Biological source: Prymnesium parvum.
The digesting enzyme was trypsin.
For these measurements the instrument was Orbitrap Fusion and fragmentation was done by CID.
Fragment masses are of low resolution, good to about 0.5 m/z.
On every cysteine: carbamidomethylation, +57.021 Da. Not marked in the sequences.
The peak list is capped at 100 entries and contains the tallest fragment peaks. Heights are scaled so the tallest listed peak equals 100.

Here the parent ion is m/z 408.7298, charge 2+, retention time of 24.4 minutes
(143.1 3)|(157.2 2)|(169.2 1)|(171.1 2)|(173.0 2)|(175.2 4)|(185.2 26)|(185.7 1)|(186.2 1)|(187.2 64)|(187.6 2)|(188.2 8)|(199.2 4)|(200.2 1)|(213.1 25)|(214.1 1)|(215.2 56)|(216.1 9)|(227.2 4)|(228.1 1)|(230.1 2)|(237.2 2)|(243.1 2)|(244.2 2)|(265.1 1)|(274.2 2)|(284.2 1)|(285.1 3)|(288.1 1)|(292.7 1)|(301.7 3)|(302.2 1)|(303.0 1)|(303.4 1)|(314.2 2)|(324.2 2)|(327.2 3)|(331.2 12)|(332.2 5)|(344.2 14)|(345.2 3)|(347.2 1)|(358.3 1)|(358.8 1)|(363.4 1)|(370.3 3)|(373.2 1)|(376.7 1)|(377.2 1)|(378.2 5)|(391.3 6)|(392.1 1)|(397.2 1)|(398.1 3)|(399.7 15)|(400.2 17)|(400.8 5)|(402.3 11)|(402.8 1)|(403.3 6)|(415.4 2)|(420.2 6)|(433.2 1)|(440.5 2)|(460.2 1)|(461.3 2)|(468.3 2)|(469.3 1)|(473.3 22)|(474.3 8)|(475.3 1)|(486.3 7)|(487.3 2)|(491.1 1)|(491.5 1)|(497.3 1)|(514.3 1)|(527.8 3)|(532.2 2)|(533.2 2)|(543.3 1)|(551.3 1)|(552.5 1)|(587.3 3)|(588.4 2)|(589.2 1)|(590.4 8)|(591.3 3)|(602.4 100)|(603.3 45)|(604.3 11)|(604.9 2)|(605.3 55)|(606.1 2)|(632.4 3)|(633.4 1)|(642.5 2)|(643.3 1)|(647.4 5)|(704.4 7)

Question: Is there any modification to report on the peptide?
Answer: No reportable modification.

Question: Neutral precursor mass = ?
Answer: Multiplying (m/z − 1.00728) by 2 gives a neutral mass of 815.445 Da.

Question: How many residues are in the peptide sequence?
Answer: 8 residues.

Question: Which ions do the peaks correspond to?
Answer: 175.2 y1 +R; 274.2 y2 +V; 331.2 y3 +G; 402.3 y4 +A; 473.3 y5 +A; 237.2 y5²⁺; 602.4 y6 +E; 301.7 y6²⁺; 215.2 b2 +TL; 344.2 b3 +E; 486.3 b5 +AA; 157.2 y1-H2O; 468.3 b5-H2O; 187.2 a2; 399.7 prec-H2O²⁺; 474.3 y5+i; 487.3 b5+i; 603.3 y6+i

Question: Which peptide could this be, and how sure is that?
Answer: TLEAAGVR
ID confidence: confident, 99%

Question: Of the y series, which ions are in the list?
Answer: y1, y2, y3, y4, y5 and y6.

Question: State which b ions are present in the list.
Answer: b2, b3 and b5.